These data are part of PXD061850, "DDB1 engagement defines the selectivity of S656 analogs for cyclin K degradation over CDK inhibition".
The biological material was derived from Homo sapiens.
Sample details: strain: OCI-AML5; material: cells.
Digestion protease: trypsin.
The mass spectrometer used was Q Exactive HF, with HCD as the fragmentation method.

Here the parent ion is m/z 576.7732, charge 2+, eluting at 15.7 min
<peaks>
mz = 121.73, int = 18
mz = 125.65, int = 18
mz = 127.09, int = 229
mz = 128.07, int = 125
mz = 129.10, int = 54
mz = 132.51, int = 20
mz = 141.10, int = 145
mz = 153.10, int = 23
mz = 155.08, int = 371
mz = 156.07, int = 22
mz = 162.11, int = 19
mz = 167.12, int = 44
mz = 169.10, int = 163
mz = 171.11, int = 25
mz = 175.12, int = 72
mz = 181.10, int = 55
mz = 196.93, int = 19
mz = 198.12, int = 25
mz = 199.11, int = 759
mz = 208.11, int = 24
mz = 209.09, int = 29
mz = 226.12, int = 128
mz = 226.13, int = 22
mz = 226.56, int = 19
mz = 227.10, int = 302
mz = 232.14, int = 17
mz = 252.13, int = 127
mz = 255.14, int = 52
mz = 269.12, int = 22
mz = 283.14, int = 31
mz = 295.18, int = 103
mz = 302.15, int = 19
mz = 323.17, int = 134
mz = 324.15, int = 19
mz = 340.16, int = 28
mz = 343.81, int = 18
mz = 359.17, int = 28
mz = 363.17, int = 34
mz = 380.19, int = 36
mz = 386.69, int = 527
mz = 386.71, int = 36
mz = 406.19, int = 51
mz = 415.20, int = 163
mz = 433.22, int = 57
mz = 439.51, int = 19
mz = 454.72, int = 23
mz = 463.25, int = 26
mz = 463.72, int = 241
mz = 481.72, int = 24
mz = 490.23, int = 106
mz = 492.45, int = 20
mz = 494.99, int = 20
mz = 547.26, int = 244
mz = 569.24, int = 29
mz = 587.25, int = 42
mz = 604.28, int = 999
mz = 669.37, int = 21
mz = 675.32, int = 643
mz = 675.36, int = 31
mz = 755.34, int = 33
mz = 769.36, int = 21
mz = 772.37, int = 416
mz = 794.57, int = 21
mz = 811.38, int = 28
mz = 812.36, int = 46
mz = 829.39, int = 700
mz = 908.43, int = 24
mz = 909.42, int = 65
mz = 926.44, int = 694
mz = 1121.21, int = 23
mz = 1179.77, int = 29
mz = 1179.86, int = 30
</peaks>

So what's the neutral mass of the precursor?
With 1.00728 as the proton mass, (m/z − 1.00728) × 2 = 1151.532 Da.

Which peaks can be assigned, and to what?
604.28 y8+ | 199.11 a2+ | 829.39 y11+ | 926.44 y12+ | 675.32 y9+ | 386.69 y10++ | 772.37 y10+ | 155.08 internal-PG | 227.10 b2+ | 547.26 y7+ | 463.72 y12++ | 127.09 internal-PG-CO | 415.20 y11++ | 169.10 internal-AP | 141.10 internal-AP-CO | 323.17 internal-APGP | 226.12 internal-APG | 252.13 internal-PGP | 128.07 a1+ | 490.23 y6+ | 175.12 y1+ | 909.42 y12-NH3+ | 433.22 y5+ | 406.19 y11-H2O++ | 812.36 y11-NH3+ | 587.25 y8-NH3+ | 380.19 internal-PGPAG | 363.17 b4-H2O+ | 755.34 y10-NH3+ | 283.14 internal-GPAG | 209.09 b2-H2O+ | 811.38 y11-H2O+ | 359.17 y4-NH3+ | 340.16 internal-PAGGG | 908.43 y12-H2O+ | 454.72 y12-H2O++ | 156.07 b1+ | 324.15 b3+ | 302.15 y3-NH3+

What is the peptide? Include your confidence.
[+26.0157]-EAPGPAGGGGGGSR, 90%

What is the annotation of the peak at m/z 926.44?
m/z 926.44 is identified as y12+, representing the last 12 residues (PGPAGGGGGGSR), charge 1+.